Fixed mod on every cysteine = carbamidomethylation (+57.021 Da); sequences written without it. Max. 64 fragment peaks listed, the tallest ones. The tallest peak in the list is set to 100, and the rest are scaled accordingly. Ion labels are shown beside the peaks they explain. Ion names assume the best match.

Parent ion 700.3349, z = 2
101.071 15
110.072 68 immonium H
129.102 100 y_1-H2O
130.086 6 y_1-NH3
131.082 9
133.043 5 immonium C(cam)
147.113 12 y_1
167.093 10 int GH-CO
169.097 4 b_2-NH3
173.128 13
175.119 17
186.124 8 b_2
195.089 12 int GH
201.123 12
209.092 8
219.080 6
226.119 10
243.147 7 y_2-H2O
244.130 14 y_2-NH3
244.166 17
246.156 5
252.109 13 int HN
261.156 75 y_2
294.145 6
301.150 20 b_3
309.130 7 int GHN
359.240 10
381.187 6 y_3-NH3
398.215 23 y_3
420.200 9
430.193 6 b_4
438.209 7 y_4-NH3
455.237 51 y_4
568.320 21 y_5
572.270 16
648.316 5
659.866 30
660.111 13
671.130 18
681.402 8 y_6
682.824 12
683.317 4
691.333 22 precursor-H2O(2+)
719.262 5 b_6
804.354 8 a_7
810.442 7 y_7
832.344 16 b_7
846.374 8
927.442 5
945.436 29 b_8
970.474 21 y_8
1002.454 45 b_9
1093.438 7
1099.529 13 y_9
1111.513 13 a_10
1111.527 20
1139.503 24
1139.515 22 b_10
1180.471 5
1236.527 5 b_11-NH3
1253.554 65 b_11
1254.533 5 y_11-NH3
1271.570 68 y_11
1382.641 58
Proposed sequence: KGDECELLGHNK [confident]
Modifications: only the fixed ones; Formula: C57H94N18O21S; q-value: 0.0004; Protein match: Elongation factor Tu, mitochondrial (Tufm, Q8BFR5); Residues: 286-297; Species: Mus musculus; Measured neutral mass: 1398.655 Da; Order not fixed by the main ion series: none

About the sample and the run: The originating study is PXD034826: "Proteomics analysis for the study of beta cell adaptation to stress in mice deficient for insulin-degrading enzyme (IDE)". The origin of the sample is Mus musculus. Experimental condition: strain: NOD; material: pancreatic islets. Digestion protease: trypsin. Tandem mass spectra were obtained on timsTOF. Fragment peaks have been charge-reduced to 1+ wherever their charge could be determined.